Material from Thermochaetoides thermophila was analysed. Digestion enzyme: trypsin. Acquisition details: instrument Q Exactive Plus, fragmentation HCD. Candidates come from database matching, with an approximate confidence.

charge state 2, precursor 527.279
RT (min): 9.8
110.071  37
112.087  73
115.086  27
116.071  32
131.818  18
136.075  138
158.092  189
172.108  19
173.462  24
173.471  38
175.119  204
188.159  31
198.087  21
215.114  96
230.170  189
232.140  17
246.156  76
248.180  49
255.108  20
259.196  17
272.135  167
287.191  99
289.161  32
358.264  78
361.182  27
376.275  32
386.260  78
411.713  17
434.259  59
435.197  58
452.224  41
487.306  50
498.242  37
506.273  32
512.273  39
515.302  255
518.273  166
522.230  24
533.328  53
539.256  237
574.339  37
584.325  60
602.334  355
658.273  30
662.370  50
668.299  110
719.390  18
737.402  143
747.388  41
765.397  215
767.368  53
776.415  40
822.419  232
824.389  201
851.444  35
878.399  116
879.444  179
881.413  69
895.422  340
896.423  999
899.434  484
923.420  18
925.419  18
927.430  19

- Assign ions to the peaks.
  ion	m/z
y1 +R	175.119
y2 +G	232.140
y3 +G	289.161
y4 +Y	452.224
y5 +S	539.256
y6 +E	668.299
y7 +V	767.368
b1 +[TMT6plex]-G	287.191
b2 +V	386.260
b3 +E	515.302
b4 +S	602.334
b5 +Y	765.397
b6 +G	822.419
b7 +G	879.444
y1-NH3	158.092
y2-NH3	215.114
y3-NH3	272.135
y4-NH3	435.197
y5-NH3	522.230
b4-H2O	584.325
b5-H2O	747.388
a1	259.196
a2	358.264
a3	487.306
a4	574.339
a5	737.402
a7	851.444
parent-H2O^2	518.273
R-NH3 immonium	112.087
Y immonium	136.075
whole tag	230.170

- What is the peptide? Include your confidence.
  [TMT6plex]-GVESYGGR [high]

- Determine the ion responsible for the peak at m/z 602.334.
  The peak at m/z 602.334 is the ion b4, which here means the first 4 residues (GVES), charge 1+.

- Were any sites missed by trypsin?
  Missed sites: 0.

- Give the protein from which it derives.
  Putative metal transporter protein (CTHT_0070510, G0SHM0, Chaetomium thermophilum), residues 343 to 350.

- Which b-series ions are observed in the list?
  b1, b2, b3, b4, b5, b6 and b7.